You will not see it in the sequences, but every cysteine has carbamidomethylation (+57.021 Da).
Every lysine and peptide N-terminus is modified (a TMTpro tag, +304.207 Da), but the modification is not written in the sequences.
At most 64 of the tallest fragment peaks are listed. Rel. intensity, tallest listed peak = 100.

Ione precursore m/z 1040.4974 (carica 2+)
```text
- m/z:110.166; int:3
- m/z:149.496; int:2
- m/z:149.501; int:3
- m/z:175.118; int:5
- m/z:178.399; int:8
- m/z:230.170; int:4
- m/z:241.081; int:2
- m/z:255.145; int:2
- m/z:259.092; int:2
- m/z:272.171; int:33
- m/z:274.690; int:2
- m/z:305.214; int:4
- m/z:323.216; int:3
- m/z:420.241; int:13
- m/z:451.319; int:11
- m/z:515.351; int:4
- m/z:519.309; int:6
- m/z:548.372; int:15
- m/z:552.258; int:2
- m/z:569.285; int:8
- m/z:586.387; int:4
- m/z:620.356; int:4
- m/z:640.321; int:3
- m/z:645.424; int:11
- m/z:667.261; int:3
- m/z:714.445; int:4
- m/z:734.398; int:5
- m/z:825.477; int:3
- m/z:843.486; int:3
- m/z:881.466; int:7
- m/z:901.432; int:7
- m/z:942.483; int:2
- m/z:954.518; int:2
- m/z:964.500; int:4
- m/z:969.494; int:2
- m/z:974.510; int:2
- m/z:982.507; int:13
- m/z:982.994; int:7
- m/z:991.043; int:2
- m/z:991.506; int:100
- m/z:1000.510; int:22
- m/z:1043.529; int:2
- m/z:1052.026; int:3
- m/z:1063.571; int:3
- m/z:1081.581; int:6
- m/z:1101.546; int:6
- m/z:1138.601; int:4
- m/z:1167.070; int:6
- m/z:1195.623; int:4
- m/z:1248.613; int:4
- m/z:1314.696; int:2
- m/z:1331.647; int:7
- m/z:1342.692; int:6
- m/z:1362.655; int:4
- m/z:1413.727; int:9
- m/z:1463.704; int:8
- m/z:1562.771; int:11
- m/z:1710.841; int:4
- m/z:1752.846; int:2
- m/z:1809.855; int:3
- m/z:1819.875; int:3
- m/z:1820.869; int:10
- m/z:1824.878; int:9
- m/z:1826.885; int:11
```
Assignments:
y1 175.118
y2 272.171
y5 667.261
b1 420.241
b2 519.309
b3 620.356
b4 734.398
b5 881.466
b6 982.507
b7 1081.581
b8 1138.601
b9 1195.623
b10 1342.692
b11 1413.727
y2-NH3 255.145
y5-H3PO4 569.285
y6-H3PO4 640.321
y9-H3PO4 901.432
y11-H3PO4 1101.546
y12-H3PO4 1248.613
y13-H3PO4 1362.655
y14-H3PO4 1463.704
y15-H3PO4 1562.771
b6-H2O 964.500
b7-H2O 1063.571
b14-H3PO4 1710.841
a6 954.518
a10 1314.696
p-H3PO4(2+) 991.506
whole tag 305.214
Leading candidate: DVTNFTVGGFAPMS[Phospho]PR
How sure: 0.99
PTMs: phosphorylation on S14
Calculated monoisotopic mass: 2078.9821 Da
Error: -0.9 ppm
Matched intensity: 62%
Bonds covered: 13 of 15
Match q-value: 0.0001
Neutral mass: 2078.980 Da

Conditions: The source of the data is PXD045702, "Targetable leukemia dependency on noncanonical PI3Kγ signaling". Origin (species): Homo sapiens. Sample conditions: extract: phosphopeptide enrichment (Fe-NTA). The protein sample was treated with trypsin for digestion. Fragmentation was carried out by HCD, with Orbitrap Fusion Lumos as the instrument.